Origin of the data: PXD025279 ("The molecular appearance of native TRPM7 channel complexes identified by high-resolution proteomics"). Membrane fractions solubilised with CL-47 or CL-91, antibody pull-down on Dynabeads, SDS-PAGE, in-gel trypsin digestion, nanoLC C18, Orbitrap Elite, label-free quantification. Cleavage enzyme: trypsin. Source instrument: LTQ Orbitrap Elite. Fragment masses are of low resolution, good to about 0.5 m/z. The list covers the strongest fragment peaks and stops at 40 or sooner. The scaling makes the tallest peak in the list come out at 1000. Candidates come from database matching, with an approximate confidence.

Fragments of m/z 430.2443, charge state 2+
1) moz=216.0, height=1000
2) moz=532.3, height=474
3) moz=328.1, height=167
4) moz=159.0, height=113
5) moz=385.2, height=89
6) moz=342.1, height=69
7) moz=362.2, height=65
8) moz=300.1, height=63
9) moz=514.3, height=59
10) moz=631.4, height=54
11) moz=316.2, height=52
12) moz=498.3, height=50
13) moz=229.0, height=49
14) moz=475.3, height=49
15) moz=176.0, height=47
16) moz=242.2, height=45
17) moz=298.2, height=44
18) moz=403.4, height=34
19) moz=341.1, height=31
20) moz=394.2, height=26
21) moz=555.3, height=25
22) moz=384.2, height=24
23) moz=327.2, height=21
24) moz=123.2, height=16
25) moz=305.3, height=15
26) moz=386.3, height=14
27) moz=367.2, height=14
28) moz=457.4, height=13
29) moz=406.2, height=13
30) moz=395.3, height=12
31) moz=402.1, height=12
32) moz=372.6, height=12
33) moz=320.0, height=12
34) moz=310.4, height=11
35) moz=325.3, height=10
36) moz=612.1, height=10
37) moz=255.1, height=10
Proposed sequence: MPRLNTK (0.70); alternatively ARVEVER via the M+1 peak (0.10); alternatively something unlisted (0.20)
Different peptides fit this precursor.
Annotation (top candidate): 229.0: b_2, 316.2: y_5^2+, 362.2: y_3, 385.2: b_3, 386.3: b_3 isotope, 475.3: y_4, 498.3: b_4, 631.4: y_5